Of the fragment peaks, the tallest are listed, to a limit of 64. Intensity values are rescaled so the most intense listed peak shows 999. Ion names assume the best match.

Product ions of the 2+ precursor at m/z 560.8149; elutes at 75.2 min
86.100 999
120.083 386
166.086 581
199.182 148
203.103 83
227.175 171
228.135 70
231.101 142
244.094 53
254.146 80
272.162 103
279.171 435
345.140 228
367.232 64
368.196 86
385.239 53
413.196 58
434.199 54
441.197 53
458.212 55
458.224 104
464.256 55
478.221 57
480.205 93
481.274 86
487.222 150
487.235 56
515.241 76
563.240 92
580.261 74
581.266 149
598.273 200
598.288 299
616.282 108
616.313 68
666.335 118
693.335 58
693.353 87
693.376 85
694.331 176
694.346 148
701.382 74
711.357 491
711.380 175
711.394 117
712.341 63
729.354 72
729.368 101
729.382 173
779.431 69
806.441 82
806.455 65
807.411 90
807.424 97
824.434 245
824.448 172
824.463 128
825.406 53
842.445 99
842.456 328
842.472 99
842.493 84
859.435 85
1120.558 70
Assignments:
y1	166.086
y2	279.171
b2	231.101
b3	345.140
b4	458.224
b5	515.241
b6	616.282
b7	729.382
b8	842.456
b4-NH3	441.197
b6-H2O	598.288
b7-H2O	711.357
b7-NH3	712.341
b8-H2O	824.448
b8-NH3	825.406
a2	203.103
a7	701.382
int IL-CO	199.182
int IL	227.175
int NL	228.135
int EN	244.094
int LGT-H2O	254.146
int LGT	272.162
int LGTI	385.239
imm(F)	120.083
Interpretation: TENLGTILIF (confident)
Taxon: Homo sapiens; Measured neutral mass: 1119.615 Da; Residues whose order the peaks leave open: T1-E2

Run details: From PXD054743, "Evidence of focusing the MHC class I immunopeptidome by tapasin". The sample comes from Homo sapiens. Sample details: strain: LCL 721.220; material: B-lymphoblast cell line; genotype: HLA-B*44:05 W147A mutant with tapasin; extract: MHC class I immunoaffinity purified peptides, acid eluted; fraction: 4. The peptides went into the measurement without being digested by a protease. The instrument in this experiment was TripleTOF 5600.